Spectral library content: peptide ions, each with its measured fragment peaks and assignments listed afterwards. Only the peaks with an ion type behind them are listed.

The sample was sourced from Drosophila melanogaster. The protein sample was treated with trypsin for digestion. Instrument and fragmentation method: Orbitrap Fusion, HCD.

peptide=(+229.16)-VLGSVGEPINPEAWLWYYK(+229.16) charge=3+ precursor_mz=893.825
136.08	14	Y immonium
159.09	190	W immonium
183.15	118	internal PI-28
187.07	36	internal GE
199.11	98	internal EP-28
211.14	67	internal PI
212.10	75	internal NP
227.10	269	internal EP
228.13	12	internal IN
230.13	12	internal AW-28
230.17	239	intact tag
258.12	44	internal AW
272.18	51	internal WL-28
280.13	14	internal PEA-18
284.12	21	internal GEP
298.14	302	internal PEA
300.17	52	internal WL
301.24	52	a1
322.15	32	internal WY-28
323.13	14	internal NPE-18
325.19	251	internal PIN
329.24	139	b1
341.14	68	internal NPE
350.15	13	internal WY
371.21	18	internal AWL
376.27	334	y1
412.18	49	internal NPEA
442.32	117	b2
484.22	50	internal PEAW
499.34	78	b3
539.34	500	y2
551.28	38	internal PINPE
558.38	34	a4
568.36	34	b4-18
586.38	220	b4
597.30	30	internal PEAWL
622.32	30	internal PINPEA
657.45	60	a5
667.43	57	b5-18
685.44	243	b5
702.40	515	y3
742.46	225	b6
843.51	155	a7
853.50	38	b7-18
871.51	999	b7
888.48	540	y4
968.56	91	b8
1001.56	169	y5
1053.65	56	a9
1063.63	17	b9-18
1081.64	209	b9
1167.69	40	a10
1177.68	11	b10-18
1178.67	24	b10-17
1187.64	59	y6
1195.69	294	b10
1258.68	27	y7
1259.68	31	y7 isotope
1421.78	19	b12
1422.78	22	b12 isotope
1484.77	24	y9
1485.78	34	y9 isotope
1492.82	21	b13
1493.82	27	b13 isotope
Conf.: firm, 99%

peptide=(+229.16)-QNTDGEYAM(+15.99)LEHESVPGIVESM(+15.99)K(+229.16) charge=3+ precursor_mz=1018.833
136.08	180	Y immonium
230.17	434	intact tag
268.16	62	internal PGI
330.23	49	a1
336.13	86	internal HES-18
354.14	65	internal HES
358.23	137	b1
367.23	45	internal VPGI
376.28	213	y1
396.15	58	internal EHE
459.31	127	y2-64
472.27	64	b2
496.28	31	internal PGIVE
523.31	33	y2
546.34	230	y3-64
573.32	46	b3
610.34	85	y3
675.39	195	y4-64
688.35	317	b4
739.38	49	y4
745.37	46	b5
774.46	184	y5-64
817.87	72	b12^2+
838.45	64	y5
846.41	87	a6
874.41	470	b6
882.39	62	b13^2+
882.89	102	b13^2+ isotope
887.54	32	y6-64
916.90	89	b14-18^2+
925.91	31	b14^2+
926.41	63	b14^2+ isotope
944.56	66	y7-64
1008.56	33	y7
1009.48	75	a7
1037.47	220	b7
1041.61	999	y8-64
1105.61	235	y8
1108.51	264	b8
1140.68	51	y9-64
1191.55	166	b9-64
1227.71	91	y10-64
1255.54	110	b9
1291.71	43	y10
1304.63	71	b10-64
1356.75	34	y11-64
1357.76	35	y11-64 isotope
1368.63	37	b10
1433.67	190	b11-64
1497.67	97	b11
Conf.: firm, 99%

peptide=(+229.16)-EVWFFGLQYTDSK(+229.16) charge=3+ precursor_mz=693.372
120.08	581	F immonium
136.08	274	Y immonium
143.12	152	internal GL-28
159.09	23	W immonium
171.11	80	internal GL
177.10	17	internal FG-28
189.09	14	internal TD-28
205.10	60	internal FG
217.08	26	internal TD
230.17	357	intact tag
237.12	50	internal YT-28
242.15	73	internal LQ
247.11	88	internal YT-18
264.13	59	internal QY-28
265.12	33	internal YT
267.15	32	internal FF-28
292.13	27	internal QY
295.14	26	internal FF
299.17	34	internal GLQ
318.18	20	internal FGL
331.22	64	a1
352.17	37	internal FFG
359.21	349	b1
376.28	277	y1
430.29	128	a2
445.30	26	y2-18
446.24	16	internal FGLQ
458.28	618	b2
463.31	999	y2
476.75	43	y6-18^2+
560.32	55	y3-18
578.33	603	y3
616.37	140	a3
626.35	14	b3-18
644.36	829	b3
661.37	62	y4-18
679.38	742	y4
763.43	184	a4
791.43	934	b4
824.44	72	y5-18
842.45	467	y5
910.50	76	a5
938.50	282	b5
952.49	31	y6-18
953.48	108	y6-17
967.52	36	a6
970.50	81	y6
995.52	851	b6
1080.61	67	a7
1081.61	75	a7 isotope
1108.60	108	b7
1109.61	129	b7 isotope
1140.61	14	y8
1141.61	15	y8 isotope
1236.66	38	b8
1237.66	49	b8 isotope
Conf.: firm, 99%

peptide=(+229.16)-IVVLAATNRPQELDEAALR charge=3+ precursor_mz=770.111
157.13	46	internal LA-28
158.09	82	y1-17
175.12	469	y1
185.13	62	internal LA
199.14	48	internal VV
226.12	58	internal PQ
230.17	999	intact tag
245.08	31	internal DE
271.18	95	y2-17
284.20	30	internal VLA
288.20	63	y2
312.23	36	internal VVL
315.26	273	a1
342.21	33	y3-17
343.25	383	b1
355.16	49	internal PQE
359.24	32	y3
414.33	31	a2
430.28	215	y4
442.32	323	b2
513.40	38	a3
541.31	35	y5-18
541.39	335	b3
559.32	489	y5
583.27	38	internal PQELD
584.37	87	b9^2+
654.47	264	b4
674.35	69	y6
725.51	232	b5
761.45	34	b12^2+
761.95	62	b12^2+ isotope
764.44	48	precursor-17^3+
787.43	111	y7
792.41	32	y14^2+
796.55	134	b6
827.93	36	y15^2+
875.51	130	b14^2+
884.47	53	y16^2+
897.60	43	b7
916.47	73	y8
934.00	62	y17^2+
940.03	103	b15^2+
940.53	229	b15^2+ isotope
975.55	67	b16^2+
983.54	134	y18^2+
1011.06	34	b17^2+
1027.50	40	y9-17
1044.53	34	y9
1045.53	38	y9 isotope
1141.58	351	y10
Conf.: firm, 99%